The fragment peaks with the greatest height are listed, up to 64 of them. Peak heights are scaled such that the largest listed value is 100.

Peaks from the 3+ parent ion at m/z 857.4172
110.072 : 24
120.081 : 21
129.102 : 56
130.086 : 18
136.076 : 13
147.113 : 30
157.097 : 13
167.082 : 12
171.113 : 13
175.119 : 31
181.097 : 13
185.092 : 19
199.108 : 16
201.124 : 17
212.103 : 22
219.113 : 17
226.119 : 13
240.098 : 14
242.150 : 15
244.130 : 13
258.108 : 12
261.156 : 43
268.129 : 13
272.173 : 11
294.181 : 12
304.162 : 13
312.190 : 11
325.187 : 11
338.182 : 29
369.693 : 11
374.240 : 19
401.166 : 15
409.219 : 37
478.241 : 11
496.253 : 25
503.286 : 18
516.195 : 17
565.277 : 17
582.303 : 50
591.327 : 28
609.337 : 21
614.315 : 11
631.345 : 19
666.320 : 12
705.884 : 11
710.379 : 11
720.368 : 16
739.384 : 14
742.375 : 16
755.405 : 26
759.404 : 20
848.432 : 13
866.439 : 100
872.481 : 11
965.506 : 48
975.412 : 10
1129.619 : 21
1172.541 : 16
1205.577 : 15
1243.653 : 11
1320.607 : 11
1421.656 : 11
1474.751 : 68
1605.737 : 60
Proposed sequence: SLHASLEQVPSTDDW[+31.9898]LQQELNK
Chance of being right: 90%
Calculated mass: 2569.2296 Da
Matched intensity: 64%
Precursor neutral mass: 2569.230 Da
Residues whose order the peaks leave open: S1-L2, P10-S11, D14-W15
Ions assigned:
ion	m/z
imm(H)	110.072
y(1)-18	129.102
y(1)-17	130.086
y(1)	147.113
int(PS-28)	157.097
int(PS-18)	167.082
int(PS)	185.092
b(2)	201.124
int(EQ-18)	240.098
int(LQ)	242.150
y(2)-17	244.130
int(EQ)	258.108
y(2)	261.156
int(QVP)	325.187
b(3)	338.182
b(7)(2+)	369.693
y(3)	374.240
int(PSTD)	401.166
b(4)	409.219
b(5)-18	478.241
b(5)	496.253
y(4)	503.286
int(PSTDD)	516.195
b(6)-18	591.327
b(6)	609.337
y(5)-17	614.315
y(5)	631.345
b(7)-18	720.368
y(6)-17	742.375
y(6)	759.404
b(8)-18	848.432
b(8)	866.439
y(7)	872.481
b(9)	965.506
y(9)	1205.577
y(10)	1320.607
y(11)	1421.656
y(13)	1605.737

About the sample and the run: Organisms in this study: Spodoptera frugiperda and Trichoplusia ni. Sample conditions: strain: Sf21; material: cells; extract: tryptic peptides, high pH reversed-phase prefractionated; method: MaxQuant Andromeda peak list, HCD FTMS. The enzyme used for digestion was trypsin. Peaks come from MaxQuant's processed lists, in which most multiply charged fragments are given as 1+.